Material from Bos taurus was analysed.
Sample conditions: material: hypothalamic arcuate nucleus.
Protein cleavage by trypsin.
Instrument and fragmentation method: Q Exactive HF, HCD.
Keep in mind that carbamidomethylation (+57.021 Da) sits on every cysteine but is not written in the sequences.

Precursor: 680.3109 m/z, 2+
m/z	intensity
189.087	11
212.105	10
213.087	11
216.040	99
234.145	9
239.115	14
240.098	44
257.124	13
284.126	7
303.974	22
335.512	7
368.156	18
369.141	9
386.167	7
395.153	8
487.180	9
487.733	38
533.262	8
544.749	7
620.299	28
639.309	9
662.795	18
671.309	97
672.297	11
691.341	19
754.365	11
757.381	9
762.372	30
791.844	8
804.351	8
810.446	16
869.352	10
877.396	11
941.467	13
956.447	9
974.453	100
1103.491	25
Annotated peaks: y5 at 533.262, y6 +S at 620.299, y7 +A at 691.341, y8 +A at 762.372, y9 +D at 877.396, y10 +P at 974.453, y10++ at 487.733, y11 +E at 1103.491, b2 +QQ at 257.124, b3 +E at 386.167, y10-H2O at 956.447, b2-H2O at 239.115, b2-NH3 at 240.098, b3-H2O at 368.156, b3-NH3 at 369.141, precursor-H2O++ at 671.309, internal-ST at 189.087, internal-PD at 213.087
Peptide: QQEPDAASTAGER (0.99)
PTMs: none; Theoretical neutral mass: 1358.6062 Da; Explained intensity: 63%; Organism: Bos taurus; Precursor neutral mass: 1358.607 Da; Residues the ladder does not order: T9-R13